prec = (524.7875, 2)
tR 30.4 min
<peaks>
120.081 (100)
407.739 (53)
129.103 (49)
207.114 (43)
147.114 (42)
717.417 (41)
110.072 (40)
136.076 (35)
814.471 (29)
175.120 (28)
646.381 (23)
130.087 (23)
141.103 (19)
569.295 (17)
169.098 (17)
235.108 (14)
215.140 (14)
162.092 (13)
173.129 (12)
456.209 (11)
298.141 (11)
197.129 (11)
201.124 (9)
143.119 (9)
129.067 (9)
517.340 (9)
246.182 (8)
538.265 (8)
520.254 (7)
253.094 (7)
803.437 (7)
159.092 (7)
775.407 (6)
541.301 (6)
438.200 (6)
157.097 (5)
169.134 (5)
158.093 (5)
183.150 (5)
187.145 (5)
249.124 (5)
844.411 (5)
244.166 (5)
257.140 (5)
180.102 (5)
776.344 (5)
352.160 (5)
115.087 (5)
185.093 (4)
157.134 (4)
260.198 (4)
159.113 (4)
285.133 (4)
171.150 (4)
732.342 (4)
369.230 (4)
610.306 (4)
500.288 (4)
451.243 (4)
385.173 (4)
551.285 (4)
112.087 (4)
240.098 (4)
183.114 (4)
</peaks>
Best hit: FSPAESALVK, very strong, 99%
Bonds covered: 6 of 9; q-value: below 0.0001; Measured neutral mass: 1047.560 Da; Residues whose order the peaks leave open: F1-S2, S6-L8
Fragment annotation:
120.081  Imm-F
407.739  y8++
129.103  y1-H2O
207.114  a2
147.114  y1
717.417  y7
814.471  y8
646.381  y6
130.087  y1-NH3
141.103  internal PA-CO
569.295  internal PAESAL
169.098  internal PA
235.108  b2
456.209  internal PAESA
298.141  internal PAE
517.340  y5
246.182  y2
157.097  internal SP-CO
185.093  internal SP
385.173  internal SPAE

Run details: The protease used was trypsin. The experiment used HCD for fragmentation.